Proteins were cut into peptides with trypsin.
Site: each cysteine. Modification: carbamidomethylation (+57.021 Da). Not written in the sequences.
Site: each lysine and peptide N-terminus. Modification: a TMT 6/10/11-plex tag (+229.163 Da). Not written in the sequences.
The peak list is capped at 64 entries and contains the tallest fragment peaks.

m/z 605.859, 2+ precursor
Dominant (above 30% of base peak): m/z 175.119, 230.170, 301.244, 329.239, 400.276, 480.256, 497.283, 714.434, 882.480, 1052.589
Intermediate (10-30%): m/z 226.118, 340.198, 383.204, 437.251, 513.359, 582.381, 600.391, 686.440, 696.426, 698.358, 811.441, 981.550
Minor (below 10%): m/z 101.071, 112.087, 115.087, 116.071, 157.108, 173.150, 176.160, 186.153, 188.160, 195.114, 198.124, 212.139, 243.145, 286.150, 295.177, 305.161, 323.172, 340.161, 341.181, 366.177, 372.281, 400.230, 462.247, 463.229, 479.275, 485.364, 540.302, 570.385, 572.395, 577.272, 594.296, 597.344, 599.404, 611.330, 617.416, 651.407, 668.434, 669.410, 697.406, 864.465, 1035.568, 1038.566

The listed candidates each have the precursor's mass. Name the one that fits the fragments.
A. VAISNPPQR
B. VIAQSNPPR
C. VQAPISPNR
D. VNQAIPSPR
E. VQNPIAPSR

VAISNPPQR, labeled A. The number of matched b and y ions is 12 for A, 5 for B, 3 for C, 3 for D and 3 for E.

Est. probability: 0.99
Assignments: 175.119 (y1); 400.230 (y3); 497.283 (y4); 611.330 (y5); 698.358 (y6); 811.441 (y7); 882.480 (y8); 329.239 (b1); 400.276 (b2); 513.359 (b3); 600.391 (b4); 714.434 (b5); 157.108 (y1-H2O); 286.150 (y2-NH3); 383.204 (y3-NH3); 479.275 (y4-H2O); 480.256 (y4-NH3); 594.296 (y5-NH3); 864.465 (y8-H2O); 582.381 (b4-H2O); 696.426 (b5-H2O); 697.406 (b5-NH3); 301.244 (a1); 372.281 (a2); 485.364 (a3); 572.395 (a4); 686.440 (a5); 597.344 (p-NH3²⁺); 195.114 (internal-PP); 198.124 (internal-PQ-CO); 226.118 (internal-PQ); 323.172 (internal-PPQ); 101.071 (imm Q); 112.087 (imm R-NH3); 230.170 (intact tag)